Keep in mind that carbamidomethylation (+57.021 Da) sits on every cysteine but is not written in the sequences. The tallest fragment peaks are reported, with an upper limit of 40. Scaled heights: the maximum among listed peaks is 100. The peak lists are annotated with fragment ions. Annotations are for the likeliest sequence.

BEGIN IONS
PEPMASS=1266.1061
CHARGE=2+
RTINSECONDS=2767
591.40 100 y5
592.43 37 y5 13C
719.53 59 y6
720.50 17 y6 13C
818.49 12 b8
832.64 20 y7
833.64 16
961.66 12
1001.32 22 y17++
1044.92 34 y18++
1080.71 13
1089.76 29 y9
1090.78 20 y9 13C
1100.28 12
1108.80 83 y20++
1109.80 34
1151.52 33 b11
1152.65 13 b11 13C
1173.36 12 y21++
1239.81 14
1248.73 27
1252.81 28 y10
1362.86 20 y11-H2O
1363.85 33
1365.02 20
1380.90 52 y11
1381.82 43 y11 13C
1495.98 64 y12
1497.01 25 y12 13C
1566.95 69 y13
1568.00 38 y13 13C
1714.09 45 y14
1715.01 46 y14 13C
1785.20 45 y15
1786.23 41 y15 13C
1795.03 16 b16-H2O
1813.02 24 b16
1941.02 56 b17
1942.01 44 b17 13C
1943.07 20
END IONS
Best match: WEGASSEAFADQYEQLKPSFIK
Conf.: 0.99
Alternative assignments: nothing close
Elemental formula: C116H167N27O37
Calculated mass: 2530.2016 Da
Precursor error: -1.6 ppm
Intensity explained: 85%
Backbone bonds with an ion: 14 of 21
Protein: Protein YukE (yukE, C0SP85)
Location: 44-65
Organism: Bacillus subtilis
Peptide ends: one end was not made by the enzyme

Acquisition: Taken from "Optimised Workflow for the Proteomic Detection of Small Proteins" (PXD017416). The analysed material came from Bacillus subtilis subsp. subtilis str. 168. Proteolytic enzyme: trypsin. Peptides were fragmented with CID. The fragment scans are low resolution (about ±0.5 m/z).